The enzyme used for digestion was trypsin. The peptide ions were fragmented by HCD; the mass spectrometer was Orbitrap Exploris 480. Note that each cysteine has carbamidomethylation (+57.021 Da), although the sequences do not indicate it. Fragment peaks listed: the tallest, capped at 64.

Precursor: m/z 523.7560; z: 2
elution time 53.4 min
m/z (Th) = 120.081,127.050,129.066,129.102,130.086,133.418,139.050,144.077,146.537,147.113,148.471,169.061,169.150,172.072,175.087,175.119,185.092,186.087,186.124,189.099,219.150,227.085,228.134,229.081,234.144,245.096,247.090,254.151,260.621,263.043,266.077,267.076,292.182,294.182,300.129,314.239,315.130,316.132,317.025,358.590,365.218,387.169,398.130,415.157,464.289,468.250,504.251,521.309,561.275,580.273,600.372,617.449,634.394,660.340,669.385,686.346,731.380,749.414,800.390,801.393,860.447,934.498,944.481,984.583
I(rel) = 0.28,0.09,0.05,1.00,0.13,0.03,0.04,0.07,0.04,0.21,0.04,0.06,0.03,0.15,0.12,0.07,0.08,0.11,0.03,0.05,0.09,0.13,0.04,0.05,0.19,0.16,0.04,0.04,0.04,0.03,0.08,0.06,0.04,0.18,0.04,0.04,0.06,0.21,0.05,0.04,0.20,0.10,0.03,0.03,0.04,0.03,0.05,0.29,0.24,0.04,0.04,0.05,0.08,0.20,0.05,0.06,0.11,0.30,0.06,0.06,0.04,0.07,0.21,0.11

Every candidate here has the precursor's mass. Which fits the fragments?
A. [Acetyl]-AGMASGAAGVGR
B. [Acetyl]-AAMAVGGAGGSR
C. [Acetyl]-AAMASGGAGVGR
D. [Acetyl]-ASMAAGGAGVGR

Selected: B, [Acetyl]-AAMAVGGAGGSR. Per candidate, the matched b and y ions number 1 for A, 8 for B, 6 for C and 1 for D.

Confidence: 0.99
Interpreted peaks: 175.119 -> y1 | 504.251 -> y6 | 561.275 -> y7 | 660.340 -> y8 | 731.380 -> y9 | 185.092 -> b2 | 316.132 -> b3 | 387.169 -> b4